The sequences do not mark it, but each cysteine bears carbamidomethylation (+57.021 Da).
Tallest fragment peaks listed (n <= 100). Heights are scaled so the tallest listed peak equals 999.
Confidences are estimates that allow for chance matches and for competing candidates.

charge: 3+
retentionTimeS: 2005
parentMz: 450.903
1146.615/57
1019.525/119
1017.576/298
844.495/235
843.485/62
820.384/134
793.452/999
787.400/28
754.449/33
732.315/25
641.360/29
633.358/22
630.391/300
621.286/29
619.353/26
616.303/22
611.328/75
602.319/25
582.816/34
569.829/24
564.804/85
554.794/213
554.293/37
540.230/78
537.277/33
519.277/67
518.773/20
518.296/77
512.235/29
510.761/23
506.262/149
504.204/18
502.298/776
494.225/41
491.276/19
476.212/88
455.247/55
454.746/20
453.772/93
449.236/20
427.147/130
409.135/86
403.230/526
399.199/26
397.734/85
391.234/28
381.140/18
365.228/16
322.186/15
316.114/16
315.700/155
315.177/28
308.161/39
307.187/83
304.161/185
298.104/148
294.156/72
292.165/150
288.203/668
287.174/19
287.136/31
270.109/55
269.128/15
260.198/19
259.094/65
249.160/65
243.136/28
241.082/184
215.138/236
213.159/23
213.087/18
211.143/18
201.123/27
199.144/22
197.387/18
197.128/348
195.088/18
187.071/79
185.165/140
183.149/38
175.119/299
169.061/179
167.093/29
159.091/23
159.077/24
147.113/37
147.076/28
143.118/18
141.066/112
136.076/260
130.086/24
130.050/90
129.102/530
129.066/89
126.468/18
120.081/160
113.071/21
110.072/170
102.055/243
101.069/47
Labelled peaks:
* 102.055 = a1
* 136.076 = immonium Y
* 159.077 = a2
* 169.061 = b2-H2O
* 175.119 = y1
* 187.071 = b2
* 199.144 = int VV
* 241.082 = int EE-H2O
* 243.136 = y4-NH3²⁺
* 259.094 = int EE
* 287.136 = y2-NH3
* 292.165 = int YK
* 298.104 = b3-H2O
* 304.161 = y2
* 307.187 = y5-NH3²⁺
* 315.700 = y5²⁺
* 316.114 = b3
* 391.234 = int YKV
* 403.230 = y3
* 427.147 = b4-H2O
* 453.772 = y7²⁺
* 502.298 = y4
* 518.296 = y8²⁺
* 540.230 = b5-H2O
* 582.816 = y9²⁺
* 602.319 = y10-H2O²⁺
* 611.328 = y10²⁺
* 630.391 = y5
* 793.452 = y6
* 1017.576 = y8-H2O
* 1146.615 = y9-H2O
Hits:
- EGEEIYKVVER [high, 99%]
Elemental formula: C59H95N15O21
Theoretical neutral mass: 1349.6827 Da
Matched intensity: 52%
Bonds covered: 10 of 10
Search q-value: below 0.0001
Protein match: Xaa-Pro aminopeptidase (SMACR_02260, A0A8S8ZKV1)
Taxon: Sordaria macrospora
Residues whose order the peaks leave open: none

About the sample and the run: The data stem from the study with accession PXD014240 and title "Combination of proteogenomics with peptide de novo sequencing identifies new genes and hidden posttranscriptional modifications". Organism(s): Sordaria macrospora. The peptides result from digestion with trypsin.